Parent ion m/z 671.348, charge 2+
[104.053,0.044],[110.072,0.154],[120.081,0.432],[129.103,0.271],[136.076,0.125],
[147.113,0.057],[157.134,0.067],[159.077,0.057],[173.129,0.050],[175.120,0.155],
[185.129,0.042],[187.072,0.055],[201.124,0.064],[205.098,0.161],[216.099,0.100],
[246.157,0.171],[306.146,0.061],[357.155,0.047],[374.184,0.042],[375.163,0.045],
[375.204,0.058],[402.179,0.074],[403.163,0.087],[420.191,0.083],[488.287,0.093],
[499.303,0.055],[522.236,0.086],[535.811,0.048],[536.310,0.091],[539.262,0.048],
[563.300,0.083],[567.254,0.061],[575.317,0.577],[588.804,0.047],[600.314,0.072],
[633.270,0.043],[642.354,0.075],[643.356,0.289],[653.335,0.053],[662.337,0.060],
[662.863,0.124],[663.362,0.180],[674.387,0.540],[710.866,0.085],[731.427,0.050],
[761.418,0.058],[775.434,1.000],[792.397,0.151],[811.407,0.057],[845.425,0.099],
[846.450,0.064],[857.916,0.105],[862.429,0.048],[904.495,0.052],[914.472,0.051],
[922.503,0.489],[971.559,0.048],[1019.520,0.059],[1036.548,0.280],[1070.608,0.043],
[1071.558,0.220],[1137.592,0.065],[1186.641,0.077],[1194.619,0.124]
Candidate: FGTNFTVSIEAR (confident, 99%)
PTMs: none
Backbone bonds with an ion: 11 of 11
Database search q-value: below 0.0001
Protein match: Riboflavin biosynthesis protein RibBA (ribAB, Q72CT4)
Marked peaks: 175.12 is y1+; 246.16 is y2+; 375.20 is y3+; 488.29 is y4+; 575.32 is y5+; 674.39 is y6+; 775.43 is y7+; 922.50 is y8+; 1036.55 is y9+; 1137.59 is y10+; 1194.62 is y11+; 205.10 is b2+; 306.15 is b3+; 420.19 is b4+; 567.25 is b5+; 904.50 is y8-H2O+; 1019.52 is y9-NH3+; 588.80 is y11-H2O++; 402.18 is b4-H2O+; 403.16 is b4-NH3+; 539.26 is a5+; 662.34 is p-H2O++; 159.08 is internal-GT; 173.13 is internal-TV-CO; 201.12 is internal-TV; 216.10 is internal-TN; 120.08 is imm F

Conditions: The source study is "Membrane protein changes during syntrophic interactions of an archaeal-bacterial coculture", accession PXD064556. The study covers Nitratidesulfovibrio vulgaris str. Hildenborough and Methanococcus maripaludis S2. The protease used was trypsin. How were the spectra acquired? On Orbitrap Exploris 480, using HCD.